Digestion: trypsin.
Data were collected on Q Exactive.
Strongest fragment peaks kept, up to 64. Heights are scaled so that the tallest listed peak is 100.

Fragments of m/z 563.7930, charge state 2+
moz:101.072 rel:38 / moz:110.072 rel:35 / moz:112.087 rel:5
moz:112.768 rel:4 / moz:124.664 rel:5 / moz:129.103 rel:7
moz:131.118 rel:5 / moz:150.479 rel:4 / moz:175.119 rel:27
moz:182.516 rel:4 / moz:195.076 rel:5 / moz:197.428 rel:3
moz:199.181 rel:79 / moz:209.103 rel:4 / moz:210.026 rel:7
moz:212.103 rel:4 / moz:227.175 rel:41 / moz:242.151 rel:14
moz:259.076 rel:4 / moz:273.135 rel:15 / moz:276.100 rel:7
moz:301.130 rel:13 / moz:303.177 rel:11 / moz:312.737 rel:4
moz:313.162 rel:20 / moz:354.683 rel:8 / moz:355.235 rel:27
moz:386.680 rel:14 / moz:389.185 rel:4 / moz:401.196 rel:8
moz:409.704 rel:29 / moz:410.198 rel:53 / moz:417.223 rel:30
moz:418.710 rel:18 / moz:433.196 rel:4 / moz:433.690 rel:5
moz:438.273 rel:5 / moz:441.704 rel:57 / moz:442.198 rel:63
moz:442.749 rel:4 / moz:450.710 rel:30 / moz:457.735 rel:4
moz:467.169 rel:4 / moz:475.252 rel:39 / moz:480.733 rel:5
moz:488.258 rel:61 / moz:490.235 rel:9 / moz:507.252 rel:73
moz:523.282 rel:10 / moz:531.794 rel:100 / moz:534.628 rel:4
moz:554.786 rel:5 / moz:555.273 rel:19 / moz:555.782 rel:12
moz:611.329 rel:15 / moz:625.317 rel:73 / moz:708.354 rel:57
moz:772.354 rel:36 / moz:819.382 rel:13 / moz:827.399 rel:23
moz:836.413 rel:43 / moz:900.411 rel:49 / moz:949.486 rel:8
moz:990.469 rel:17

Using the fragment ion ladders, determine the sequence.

The precursor has m/z 563.7930 and charge 2+, which gives a neutral mass of 1125.571 Da.

y-ion ladder, read starting at the C-terminus, from H2O plus a proton (19.018):
y1 175.119: +156.101 = R
y2 303.177: +128.058 = Q
y3 417.223: +114.046 = N
y4 488.258: +71.035 = A
y5 625.317: +137.059 = H
y6 772.354: +147.037 = M(+15.99)
y7 900.411: +128.057 = Q
Intact peptide (MH+) less the final y ion: 226.17 = perhaps L/I + L/I

The b ladder begins at 1.007 (a proton) and is read from the N-terminus:
b2 227.175: +226.168 = perhaps L/I + L/I
b3 355.235: +128.060 = Q

These singly charged ions give only part of the sequence: [gap 226.168]QM[Oxidation]HANQR.

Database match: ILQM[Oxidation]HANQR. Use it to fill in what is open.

IL accounts for the 226.168 gap (calc. 226.168).
The peptide's calculated mass is 1125.571 Da.

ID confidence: 99%
Peaks accounted for: 101.072: imm(Q); 110.072: imm(H); 112.087: imm(R-NH3); 175.119: y1; 199.181: a2; 209.103: int. HA; 227.175: b2; 242.151: int. LQ; 276.100: int. QM[Oxidation]; 303.177: y2; 313.162: y5²⁺; 354.683: y6-CH4SO²⁺; 355.235: b3; 386.680: y6²⁺; 389.185: int. LQM[Oxidation]; 417.223: y3; 418.710: y7-CH4SO²⁺; 438.273: b4-CH4SO; 442.198: y7-NH3²⁺; 450.710: y7²⁺; 475.252: y8-CH4SO²⁺; 488.258: y4; 507.252: y8²⁺; 531.794: precursor-CH4SO²⁺; 554.786: precursor-H2O²⁺; 625.317: y5; 708.354: y6-CH4SO; 772.354: y6; 836.413: y7-CH4SO; 900.411: y7